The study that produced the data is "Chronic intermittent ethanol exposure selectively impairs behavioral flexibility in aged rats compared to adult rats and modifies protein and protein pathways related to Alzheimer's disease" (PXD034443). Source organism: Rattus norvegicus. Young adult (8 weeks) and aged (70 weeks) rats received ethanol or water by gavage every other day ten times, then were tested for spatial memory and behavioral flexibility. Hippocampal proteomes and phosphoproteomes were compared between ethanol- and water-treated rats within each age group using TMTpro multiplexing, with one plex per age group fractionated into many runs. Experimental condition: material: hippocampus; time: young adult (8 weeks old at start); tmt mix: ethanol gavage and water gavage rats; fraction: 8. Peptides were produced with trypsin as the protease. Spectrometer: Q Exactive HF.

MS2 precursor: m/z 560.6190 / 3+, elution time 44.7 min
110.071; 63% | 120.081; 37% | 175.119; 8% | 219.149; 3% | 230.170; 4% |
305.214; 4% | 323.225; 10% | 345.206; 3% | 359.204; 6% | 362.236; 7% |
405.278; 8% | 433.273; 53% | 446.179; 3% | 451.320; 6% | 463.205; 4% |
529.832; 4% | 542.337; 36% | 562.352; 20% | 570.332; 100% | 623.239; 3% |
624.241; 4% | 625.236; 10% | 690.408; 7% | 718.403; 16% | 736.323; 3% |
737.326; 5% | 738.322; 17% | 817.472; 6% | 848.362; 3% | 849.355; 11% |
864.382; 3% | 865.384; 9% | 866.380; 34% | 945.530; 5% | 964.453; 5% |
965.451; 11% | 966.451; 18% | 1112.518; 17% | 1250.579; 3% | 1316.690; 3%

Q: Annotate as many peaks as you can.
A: y1 +R (175.119) | y3 +C[Carbamidomethyl]Q (463.205) | y4 +C[Carbamidomethyl] (623.239) | y5 +L (736.323) | y6 +Q (864.382) | b1 +[TMTpro]-G (362.236) | b2 +A (433.273) | b3 +H (570.332) | b4++ +F (359.204) | y3-NH3 (446.179) | a2 (405.278) | a3 (542.337) | immonium H (110.071) | immonium F (120.081) | whole tag (305.214)

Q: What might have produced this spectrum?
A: [TMTpro]-GAHFVQLC[Carbamidomethyl]C[Carbamidomethyl]QR (99%)

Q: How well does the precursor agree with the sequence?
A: That is an error of -0.3 ppm, since the calculated m/z is 560.6192.

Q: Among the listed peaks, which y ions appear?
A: y1, y3, y4, y5 and y6.

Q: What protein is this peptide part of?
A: Methylcrotonoyl-CoA carboxylase beta chain, mitochondrial (Mccc2, Q5XIT9), residues 384 to 394.